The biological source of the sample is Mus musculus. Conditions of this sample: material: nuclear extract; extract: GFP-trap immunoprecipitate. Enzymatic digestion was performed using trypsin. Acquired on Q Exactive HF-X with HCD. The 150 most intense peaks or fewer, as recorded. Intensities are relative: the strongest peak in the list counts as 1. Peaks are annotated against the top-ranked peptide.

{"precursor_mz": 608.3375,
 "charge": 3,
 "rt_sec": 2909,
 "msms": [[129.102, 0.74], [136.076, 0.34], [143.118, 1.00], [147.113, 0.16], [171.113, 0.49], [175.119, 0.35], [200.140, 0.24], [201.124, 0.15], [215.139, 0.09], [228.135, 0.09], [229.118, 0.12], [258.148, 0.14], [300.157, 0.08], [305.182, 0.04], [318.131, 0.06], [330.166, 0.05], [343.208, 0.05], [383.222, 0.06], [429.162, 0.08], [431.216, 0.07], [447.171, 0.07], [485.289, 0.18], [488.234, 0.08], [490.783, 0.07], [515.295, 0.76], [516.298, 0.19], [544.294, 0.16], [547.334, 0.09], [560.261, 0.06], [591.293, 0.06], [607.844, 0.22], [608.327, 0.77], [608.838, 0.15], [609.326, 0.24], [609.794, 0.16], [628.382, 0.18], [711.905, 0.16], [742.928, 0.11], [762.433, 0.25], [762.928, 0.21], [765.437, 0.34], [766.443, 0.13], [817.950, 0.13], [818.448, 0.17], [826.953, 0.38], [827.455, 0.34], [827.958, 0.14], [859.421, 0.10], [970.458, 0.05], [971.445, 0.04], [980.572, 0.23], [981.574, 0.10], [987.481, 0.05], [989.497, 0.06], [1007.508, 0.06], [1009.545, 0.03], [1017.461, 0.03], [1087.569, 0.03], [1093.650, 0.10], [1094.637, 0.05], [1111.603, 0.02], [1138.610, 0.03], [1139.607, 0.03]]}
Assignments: y1+ +R 175.119, y5+ 515.295, y5++ 258.148, y6+ +L 628.382, y7+ +H 765.437, y7++ 383.222, y9+ +SK 980.572, y9++ 490.783, y10+ +I 1093.650, y10++ 547.334, y13++ +TDI 711.905, y14++ +T 762.433, y15++ +E 826.953, b2+ +AV 171.113, b3+ +E 300.157, y3-H2O+ 343.208, y15-H2O++ 817.950, y15-NH3++ 818.448, a2+ 143.118, IS internal 201.124, VE internal 229.118, TTD internal 318.131, VET internal 330.166, VETT internal 431.216, ETTD internal 447.171, y5+ isotope 516.298, y14++ isotope 762.928, y7+ isotope 766.443, y15++ isotope 827.455, y15++ 2nd isotope 827.958, y9+ isotope 981.574
Hits: {"AVETTDIISKHLPGVSR": "confident"}
Chemical formula: C79H135N23O26 | Calculated monoisotopic mass: 1821.9949 Da | Error: -2.3 ppm | Matched intensity: 59% | Bonds covered: 9 of 16 | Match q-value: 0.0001 | Taxon: Mus musculus | Order not fixed by the main ion series: A1-V2, T5-I7, S9-K10, P13-S16